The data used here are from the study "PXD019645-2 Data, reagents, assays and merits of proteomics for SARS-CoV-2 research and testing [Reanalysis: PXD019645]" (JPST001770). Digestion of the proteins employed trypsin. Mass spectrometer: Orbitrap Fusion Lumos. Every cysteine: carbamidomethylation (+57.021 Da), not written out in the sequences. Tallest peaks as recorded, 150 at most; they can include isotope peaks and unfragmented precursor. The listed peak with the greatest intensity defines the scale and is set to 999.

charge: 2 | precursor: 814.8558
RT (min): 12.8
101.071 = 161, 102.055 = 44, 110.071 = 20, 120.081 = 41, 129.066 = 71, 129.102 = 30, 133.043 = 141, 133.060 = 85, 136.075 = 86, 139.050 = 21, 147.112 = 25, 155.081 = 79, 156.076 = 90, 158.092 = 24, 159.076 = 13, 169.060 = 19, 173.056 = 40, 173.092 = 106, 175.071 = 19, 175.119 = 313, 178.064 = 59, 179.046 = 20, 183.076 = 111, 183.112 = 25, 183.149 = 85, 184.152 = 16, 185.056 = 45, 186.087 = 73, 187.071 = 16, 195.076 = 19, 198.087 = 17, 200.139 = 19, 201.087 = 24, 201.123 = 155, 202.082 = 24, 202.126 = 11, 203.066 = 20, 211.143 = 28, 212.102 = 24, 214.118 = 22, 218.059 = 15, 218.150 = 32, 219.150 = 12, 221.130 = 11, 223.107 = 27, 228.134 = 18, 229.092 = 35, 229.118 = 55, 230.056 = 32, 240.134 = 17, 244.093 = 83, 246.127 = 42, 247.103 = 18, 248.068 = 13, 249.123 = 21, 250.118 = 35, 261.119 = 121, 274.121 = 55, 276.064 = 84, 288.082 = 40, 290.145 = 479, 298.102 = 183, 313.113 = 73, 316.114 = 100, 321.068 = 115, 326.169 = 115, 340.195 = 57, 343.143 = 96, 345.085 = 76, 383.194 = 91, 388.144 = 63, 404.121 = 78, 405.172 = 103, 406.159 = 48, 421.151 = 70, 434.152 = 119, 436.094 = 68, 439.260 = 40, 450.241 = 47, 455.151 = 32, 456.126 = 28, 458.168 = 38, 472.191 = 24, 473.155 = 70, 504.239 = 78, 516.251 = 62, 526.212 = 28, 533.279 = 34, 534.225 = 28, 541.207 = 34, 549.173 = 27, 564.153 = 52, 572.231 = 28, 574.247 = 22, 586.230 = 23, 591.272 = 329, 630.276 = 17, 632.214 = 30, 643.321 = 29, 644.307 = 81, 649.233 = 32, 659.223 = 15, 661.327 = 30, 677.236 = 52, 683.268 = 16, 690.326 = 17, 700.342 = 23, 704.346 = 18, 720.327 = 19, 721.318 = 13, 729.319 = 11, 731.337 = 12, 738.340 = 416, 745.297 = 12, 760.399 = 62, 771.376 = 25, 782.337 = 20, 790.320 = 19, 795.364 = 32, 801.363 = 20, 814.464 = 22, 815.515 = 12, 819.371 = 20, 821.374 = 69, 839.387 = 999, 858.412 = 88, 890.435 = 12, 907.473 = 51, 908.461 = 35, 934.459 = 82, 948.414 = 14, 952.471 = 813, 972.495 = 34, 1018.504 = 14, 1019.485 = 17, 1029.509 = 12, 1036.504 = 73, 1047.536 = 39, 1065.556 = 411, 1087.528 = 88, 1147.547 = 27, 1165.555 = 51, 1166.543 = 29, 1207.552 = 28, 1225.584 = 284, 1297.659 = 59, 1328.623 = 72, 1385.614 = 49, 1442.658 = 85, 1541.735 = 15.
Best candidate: GADCCLLTFSVDDR (very high, 99%)
PTMs: only the fixed ones
Theoretical neutral mass: 1627.6970 Da
Error: +0.0 ppm
Explained intensity: 56%
Precursor neutral mass: 1627.697 Da
Order not shown by the fragments: G1-A2
Fragment annotation:
  101.071 a2
  120.081 imm. F
  129.066 b2
  133.043 imm. C(cam)
  158.092 y1-NH3
  159.076 internal AD-CO
  175.119 y1
  187.071 internal AD
  221.130 internal TF-CO
  244.093 b3
  246.127 internal CL-CO
  248.068 internal DC-CO
  249.123 internal TF
  274.121 internal CL
  276.064 internal DC
  290.145 y2
  321.068 internal CC
  388.144 y3-NH3
  404.121 b4
  405.172 y3
  434.152 internal CCL
  436.094 internal DCC
  504.239 y4
  533.279 y9++
  564.153 b5
  574.247 y5-NH3
  591.272 y5
  659.223 b6-H2O
  677.236 b6
  720.327 y6-H2O
  721.318 y6-NH3
  738.340 y6
  790.320 b7
  821.374 y7-H2O
  839.387 y7
  934.459 y8-H2O
  952.471 y8
  1047.536 y9-H2O
  1065.556 y9
  1225.584 y10
  1385.614 y11